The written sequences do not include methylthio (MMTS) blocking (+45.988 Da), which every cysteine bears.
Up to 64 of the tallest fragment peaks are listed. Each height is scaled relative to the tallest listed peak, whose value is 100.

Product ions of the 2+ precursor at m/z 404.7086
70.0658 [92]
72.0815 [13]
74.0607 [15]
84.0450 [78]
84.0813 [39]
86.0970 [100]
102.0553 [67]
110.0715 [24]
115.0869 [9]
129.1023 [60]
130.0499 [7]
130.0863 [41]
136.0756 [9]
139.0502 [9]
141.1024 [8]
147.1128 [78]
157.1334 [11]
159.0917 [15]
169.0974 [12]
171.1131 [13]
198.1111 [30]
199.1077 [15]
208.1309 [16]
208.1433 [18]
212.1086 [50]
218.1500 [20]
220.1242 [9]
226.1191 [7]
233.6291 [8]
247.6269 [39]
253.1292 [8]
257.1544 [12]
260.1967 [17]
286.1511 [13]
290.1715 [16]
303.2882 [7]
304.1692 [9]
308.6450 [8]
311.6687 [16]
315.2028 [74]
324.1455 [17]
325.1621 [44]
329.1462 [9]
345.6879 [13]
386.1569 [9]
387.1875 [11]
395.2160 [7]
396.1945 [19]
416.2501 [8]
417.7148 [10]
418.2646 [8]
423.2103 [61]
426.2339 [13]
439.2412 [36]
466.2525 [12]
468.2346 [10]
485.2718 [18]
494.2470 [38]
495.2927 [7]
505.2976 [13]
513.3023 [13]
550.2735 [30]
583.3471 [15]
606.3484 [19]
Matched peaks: 147.1128 [y1] | 485.2718 [y5] | 311.6687 [y6++] | 324.1455 [b2] | 129.1023 [y1-H2O] | 130.0863 [y1-NH3] | 396.1945 [precursor-NH3++] | 70.0658 [imm P] | 84.0813 [imm K-NH3] | 110.0715 [imm H] | 159.0917 [imm W]
Sequence: WHGPPSK
Conf.: 0.75
Apparently also in the isolation window: REHALTSGTIK, charge 3, m/z 404.89; its peaks: 260.1967 [y2] | 286.1511 [b2] | 418.2646 [y4] | 423.2103 [b3] | 494.2470 [b4] | 505.2976 [y5] | 606.3484 [y6]

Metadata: The origin of the sample is Mus musculus. Sample details: strain: TSGFP trophoblast stem cell line; material: trophoblast stem cells; genotype: Tbl1x-3xFlag overexpression; treatment: PD0325901; dose: 3 µM; extract: anti-FLAG co-immunoprecipitation of nuclear extract, on-bead digest; method: Q Exactive HF. Proteolysis was carried out with trypsin. Fragmentation: HCD.